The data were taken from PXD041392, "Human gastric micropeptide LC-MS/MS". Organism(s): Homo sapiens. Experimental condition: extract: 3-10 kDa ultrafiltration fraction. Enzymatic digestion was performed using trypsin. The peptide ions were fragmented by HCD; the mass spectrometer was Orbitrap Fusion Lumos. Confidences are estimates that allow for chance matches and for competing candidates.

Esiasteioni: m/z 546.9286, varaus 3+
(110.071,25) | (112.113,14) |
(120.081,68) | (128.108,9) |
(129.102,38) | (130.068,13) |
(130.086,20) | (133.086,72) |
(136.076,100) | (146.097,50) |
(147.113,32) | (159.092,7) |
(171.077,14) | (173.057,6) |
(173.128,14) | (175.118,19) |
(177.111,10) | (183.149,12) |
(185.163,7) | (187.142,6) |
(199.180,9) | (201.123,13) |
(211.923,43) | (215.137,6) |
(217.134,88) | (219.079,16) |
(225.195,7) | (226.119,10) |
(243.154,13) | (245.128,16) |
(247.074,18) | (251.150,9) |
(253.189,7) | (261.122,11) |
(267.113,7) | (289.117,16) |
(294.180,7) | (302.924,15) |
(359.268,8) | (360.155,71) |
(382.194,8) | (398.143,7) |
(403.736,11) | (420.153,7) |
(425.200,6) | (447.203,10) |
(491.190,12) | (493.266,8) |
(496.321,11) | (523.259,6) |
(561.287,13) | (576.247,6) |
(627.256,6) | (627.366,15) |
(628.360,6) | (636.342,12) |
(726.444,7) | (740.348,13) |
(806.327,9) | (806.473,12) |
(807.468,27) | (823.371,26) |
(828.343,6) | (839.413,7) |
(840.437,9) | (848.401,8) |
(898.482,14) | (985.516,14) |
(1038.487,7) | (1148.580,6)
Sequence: (+26)-AFDMYSGDVMHLVK [probable, 90%]
Modified residues: an acetaldehyde adduct on the N-terminus
Share of listed intensity explained: 49%
From protein: Protein FAM3D (FAM3D, Q96BQ1)
Interpreted peaks: 136.076 imm. Y, 217.134 a2, 360.155 b3, 120.081 imm. F, 129.102 y1-H2O, 147.113 y1, 110.071 imm. H, 130.086 y1-NH3, 247.074 DM internal, 219.079 DM-CO internal, 245.128 b2, 627.366 y5, 985.516 y9, 898.482 y8, 491.190 b4, 496.321 y4, 251.150 HL internal, 382.194 MHL internal, 493.266 y9^2, 359.268 y3, 726.444 y6, 1148.580 y10, 173.057 GD internal